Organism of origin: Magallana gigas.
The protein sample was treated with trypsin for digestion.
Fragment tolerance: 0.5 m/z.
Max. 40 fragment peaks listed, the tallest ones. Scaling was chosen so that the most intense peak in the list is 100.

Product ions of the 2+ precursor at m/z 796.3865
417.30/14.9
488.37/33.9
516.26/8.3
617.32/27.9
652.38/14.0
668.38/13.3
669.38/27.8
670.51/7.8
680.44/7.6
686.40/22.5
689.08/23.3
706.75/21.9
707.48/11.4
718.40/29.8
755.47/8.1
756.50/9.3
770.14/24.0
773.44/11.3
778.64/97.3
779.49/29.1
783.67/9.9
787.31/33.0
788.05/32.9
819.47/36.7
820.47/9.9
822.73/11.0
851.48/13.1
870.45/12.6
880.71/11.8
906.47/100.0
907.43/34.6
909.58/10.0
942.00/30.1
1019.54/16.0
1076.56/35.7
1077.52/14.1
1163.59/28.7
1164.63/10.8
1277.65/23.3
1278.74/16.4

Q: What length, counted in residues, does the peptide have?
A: 15 amino acid residues.

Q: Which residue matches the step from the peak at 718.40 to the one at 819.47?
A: The difference is 101.07, which corresponds to threonine (T), residue mass 101.05.

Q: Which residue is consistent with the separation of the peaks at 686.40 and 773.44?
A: The gap equals 87.04 and corresponds to serine (S), which has a residue mass of 87.03.

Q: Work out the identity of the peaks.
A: {"y8": 906.47, "y7": 819.47, "y10": 1076.56, "y8 isotope": 907.43, "y4": 488.37, "parent-H2O^2+": 787.31, "y6": 718.40, "y11": 1163.59, "y5": 617.32, "b7-NH3": 669.38, "y13^2+": 689.08, "y12": 1277.65, "b7": 686.40, "y12 isotope": 1278.74, "y9": 1019.54, "y3": 417.30, "y10 isotope": 1077.52, "b7-H2O": 668.38, "b8": 773.44, "y11 isotope": 1164.63, "y7 isotope": 820.47, "b5": 516.26, "b8-H2O": 755.47, "b7-NH3 isotope": 670.51}

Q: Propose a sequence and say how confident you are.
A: {"TNVNSGLSTTEANQR": "99%"}

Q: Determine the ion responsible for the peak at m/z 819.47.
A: m/z 819.47 is identified as y7, representing the last 7 residues (TTEANQR), charge 1+.

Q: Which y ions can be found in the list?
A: y3, y4, y5, y6, y7, y8, y9, y10, y11, y12 and y13.

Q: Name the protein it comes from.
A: Calcium-transporting ATPase (A0A8W8KCJ5), residues 44 to 58 (not unique: other genes encoding it, 1).